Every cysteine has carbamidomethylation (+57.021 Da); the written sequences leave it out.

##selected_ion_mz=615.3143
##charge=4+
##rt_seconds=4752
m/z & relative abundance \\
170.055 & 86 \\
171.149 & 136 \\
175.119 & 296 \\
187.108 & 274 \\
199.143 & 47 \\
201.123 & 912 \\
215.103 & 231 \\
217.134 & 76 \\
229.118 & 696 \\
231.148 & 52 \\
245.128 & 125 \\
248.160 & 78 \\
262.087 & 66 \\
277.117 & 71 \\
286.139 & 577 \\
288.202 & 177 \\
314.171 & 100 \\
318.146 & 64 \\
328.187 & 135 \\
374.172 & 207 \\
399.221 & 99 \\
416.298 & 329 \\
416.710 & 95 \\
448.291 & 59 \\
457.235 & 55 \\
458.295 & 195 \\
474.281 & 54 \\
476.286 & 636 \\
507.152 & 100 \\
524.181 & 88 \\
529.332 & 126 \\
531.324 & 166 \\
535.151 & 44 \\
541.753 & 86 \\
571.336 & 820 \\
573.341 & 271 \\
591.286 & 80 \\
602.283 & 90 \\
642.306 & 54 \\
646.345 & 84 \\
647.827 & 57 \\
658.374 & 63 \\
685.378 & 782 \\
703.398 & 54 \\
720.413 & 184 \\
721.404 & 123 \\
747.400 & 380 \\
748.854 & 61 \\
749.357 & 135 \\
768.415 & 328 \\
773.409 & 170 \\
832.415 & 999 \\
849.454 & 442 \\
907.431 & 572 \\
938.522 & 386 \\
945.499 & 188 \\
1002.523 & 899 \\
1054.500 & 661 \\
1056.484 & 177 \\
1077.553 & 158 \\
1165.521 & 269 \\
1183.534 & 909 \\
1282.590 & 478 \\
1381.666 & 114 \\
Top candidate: KVTFPFELDVVEFCTDDLRK
Chance of being right: 0.99
PTMs: only the fixed ones | Bond coverage: 14 of 19 | From protein: Ubiquitin carboxyl-terminal hydrolase (SMACR_06800, A0A8S8ZPZ3) | Organism: Sordaria macrospora
Labelled peaks:
* 416.298 = y_3
* 531.324 = y_4
* 646.345 = y_5
* 747.400 = y_6
* 907.431 = y_7
* 1054.500 = y_8
* 1183.534 = y_9
* 1282.590 = y_10
* 1381.666 = y_11
* 748.854 = y_12²⁺
* 476.286 = b_4
* 573.341 = b_5
* 720.413 = b_6
* 849.454 = b_7
* 1077.553 = b_9
* 1165.521 = y_9-H2O
* 832.415 = b_7-NH3
* 416.710 = b_7-NH3²⁺
* 945.499 = b_8-NH3
* 448.291 = a_4
* 171.149 = int VV-CO
* 187.108 = int DV-CO
* 199.143 = int VV
* 201.123 = int VT
* 215.103 = int DV
* 217.134 = int FP-CO
* 245.128 = int FP
* 262.087 = int CT
* 277.117 = int FE
* 314.171 = int DVV
* 328.187 = int LDV
* 374.172 = int PFE
* 524.181 = int FCTD
* 602.283 = int PFELD
Probably co-isolated: DLGLM(+15.99)NPWLR [z=2] - y_1 175.119, b_2 229.118, b_3 286.139, y_2 288.202, b_4 399.221, y_3 474.281, y_4 571.336, y_5 685.378, y_8 1002.523

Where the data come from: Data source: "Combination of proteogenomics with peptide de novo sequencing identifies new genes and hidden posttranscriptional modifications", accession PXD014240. The sample material stems from Sordaria macrospora. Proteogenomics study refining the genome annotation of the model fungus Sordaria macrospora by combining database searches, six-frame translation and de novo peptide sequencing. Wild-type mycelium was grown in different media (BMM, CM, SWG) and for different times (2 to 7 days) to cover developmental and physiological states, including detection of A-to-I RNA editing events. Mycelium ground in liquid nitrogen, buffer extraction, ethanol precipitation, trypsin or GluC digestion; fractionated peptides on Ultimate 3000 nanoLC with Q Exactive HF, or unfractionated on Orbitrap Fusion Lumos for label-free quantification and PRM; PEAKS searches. Experimental condition: strain: R19027 (wild type); genotype: wild type; genome: PRJNA391581; material: mycelium; time: 7 days; medium: BMM liquid medium; method: trypsin digestion, pH 8. Proteolytic enzyme: trypsin.